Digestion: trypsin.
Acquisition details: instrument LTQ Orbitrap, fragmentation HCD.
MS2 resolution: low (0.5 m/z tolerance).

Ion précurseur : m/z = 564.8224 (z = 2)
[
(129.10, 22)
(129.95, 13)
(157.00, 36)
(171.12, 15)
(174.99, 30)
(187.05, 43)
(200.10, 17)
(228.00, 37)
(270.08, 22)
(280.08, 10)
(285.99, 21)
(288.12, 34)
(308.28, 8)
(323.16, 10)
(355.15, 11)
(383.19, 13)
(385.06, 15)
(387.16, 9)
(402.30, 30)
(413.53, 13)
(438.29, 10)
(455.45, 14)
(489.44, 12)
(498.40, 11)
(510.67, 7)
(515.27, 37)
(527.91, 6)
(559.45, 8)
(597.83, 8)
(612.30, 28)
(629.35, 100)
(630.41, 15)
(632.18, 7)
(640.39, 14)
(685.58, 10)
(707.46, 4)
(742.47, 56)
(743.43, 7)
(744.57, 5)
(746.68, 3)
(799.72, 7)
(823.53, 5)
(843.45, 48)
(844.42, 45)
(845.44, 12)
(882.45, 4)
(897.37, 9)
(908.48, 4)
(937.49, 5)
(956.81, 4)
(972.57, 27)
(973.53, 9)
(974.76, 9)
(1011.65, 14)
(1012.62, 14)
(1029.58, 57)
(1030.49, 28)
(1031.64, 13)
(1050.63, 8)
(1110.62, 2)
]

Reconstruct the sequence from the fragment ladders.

From precursor m/z 564.8224 and charge 2+, the neutral mass comes to 1127.630 Da.

y-ion series, C-terminus onward, starting at 19.018 (water plus a proton):
y1 174.99: +155.97 = R
y2 288.12: +113.13 = L/I
y3 402.30: +114.18 = N
y4 515.27: +112.97 = L/I
y5 629.35: +114.08 = N
y6 742.47: +113.12 = L/I
y7 843.45: +100.98 = T
From the final y ion to the whole peptide (MH+): 285.19 = a gap, perhaps E + R, or V + W

b series, reading in from the N-terminus, initial value a proton (1.007):
b(n) 187.05: +186.04 = a gap, perhaps W, or A + D, or E + G, or S + V
b(n) 285.99: +98.94 = V
b(n) 387.16: +101.17 = T

Combined: <186.04>VTLNLNLR. These steps give only the mass of each gap. L is written for L/I.

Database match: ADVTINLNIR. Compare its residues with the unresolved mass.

186.04: AD, 186.064 by calculation
Total: 1127.630 Da calculated, 1127.630 Da from the precursor.

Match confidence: 99%
Interpreted peaks:
* 157.00 = y1-H2O
* 174.99 = y1
* 187.05 = b2
* 270.08 = y2-H2O
* 285.99 = b3
* 288.12 = y2
* 387.16 = b4
* 402.30 = y3
* 515.27 = y4
* 612.30 = y5-NH3
* 629.35 = y5
* 630.41 = y5 iso1
* 742.47 = y6
* 743.43 = y6 iso1
* 843.45 = y7
* 937.49 = b9-NH3